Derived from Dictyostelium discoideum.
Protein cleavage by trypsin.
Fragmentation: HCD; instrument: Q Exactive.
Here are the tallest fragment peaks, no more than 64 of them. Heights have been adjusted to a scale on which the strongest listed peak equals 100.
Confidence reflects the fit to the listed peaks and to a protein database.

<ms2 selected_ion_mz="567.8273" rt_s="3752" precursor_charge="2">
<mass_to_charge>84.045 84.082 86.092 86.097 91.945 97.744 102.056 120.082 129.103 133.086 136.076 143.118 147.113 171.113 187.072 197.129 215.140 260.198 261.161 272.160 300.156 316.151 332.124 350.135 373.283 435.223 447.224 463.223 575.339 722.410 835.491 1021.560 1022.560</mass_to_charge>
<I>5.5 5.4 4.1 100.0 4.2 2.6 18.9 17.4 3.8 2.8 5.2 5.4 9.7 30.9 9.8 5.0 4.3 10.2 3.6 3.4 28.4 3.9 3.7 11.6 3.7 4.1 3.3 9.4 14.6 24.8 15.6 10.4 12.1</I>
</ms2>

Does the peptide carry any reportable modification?
None to report.

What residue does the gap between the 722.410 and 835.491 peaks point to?
Difference 113.081, in line with leucine or isoleucine (L/I) (residue mass 113.084).

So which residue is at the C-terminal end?
K, that is, lysine.

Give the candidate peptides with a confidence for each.
1) LGEIFSDILK 0.99

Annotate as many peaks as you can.
mz,ion
84.045,E-H2O immonium
84.082,K-NH3 immonium
86.097,L/I immonium
102.056,E immonium
120.082,F immonium
129.103,y1-H2O
143.118,a2
147.113,y1
171.113,b2
187.072,internal-GE
260.198,y2
261.161,internal-IF
272.160,a3
300.156,b3
316.151,internal-SDI
332.124,internal-FSD-H2O
350.135,internal-FSD
373.283,y3
447.224,internal-GEIF
463.223,internal-IFSD
575.339,y5
722.410,y6
835.491,y7
1021.560,y9
1022.560,y9 M+1